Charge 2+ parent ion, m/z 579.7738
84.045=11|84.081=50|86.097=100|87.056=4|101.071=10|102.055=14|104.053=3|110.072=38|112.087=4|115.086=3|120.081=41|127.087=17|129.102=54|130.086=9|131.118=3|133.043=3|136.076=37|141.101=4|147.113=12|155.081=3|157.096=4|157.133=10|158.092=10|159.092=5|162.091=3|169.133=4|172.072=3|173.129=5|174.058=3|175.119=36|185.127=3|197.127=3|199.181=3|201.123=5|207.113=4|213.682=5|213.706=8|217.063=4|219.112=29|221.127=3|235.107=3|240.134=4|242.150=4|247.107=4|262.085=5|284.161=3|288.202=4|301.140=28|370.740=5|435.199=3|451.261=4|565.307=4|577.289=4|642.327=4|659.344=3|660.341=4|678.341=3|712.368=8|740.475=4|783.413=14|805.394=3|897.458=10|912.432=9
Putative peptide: M[Oxidation]NNAFNYIR
Chance of being right: 99%
Elemental formula: C50H75N15O15S; Theoretical neutral mass: 1157.5288 Da; Mass error: +3.7 ppm; Bond coverage: 7 of 8; Protein's organism: Dreissena polymorpha; Measured neutral mass: 1157.533 Da
Peak assignments: 86.097: imm(L/I), 87.056: imm(N), 104.053: imm(M), 112.087: imm(R-NH3), 120.081: imm(F), 136.076: imm(Y), 158.092: y1-NH3, 175.119: y1, 262.085: b2, 288.202: y2, 451.261: y3, 565.307: y4, 712.368: y5, 783.413: y6, 897.458: y7

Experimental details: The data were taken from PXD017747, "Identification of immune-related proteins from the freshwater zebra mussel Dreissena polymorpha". Organism(s): Dreissena polymorpha. Proteolytic enzyme: trypsin. The instrument in this experiment was Q Exactive HF.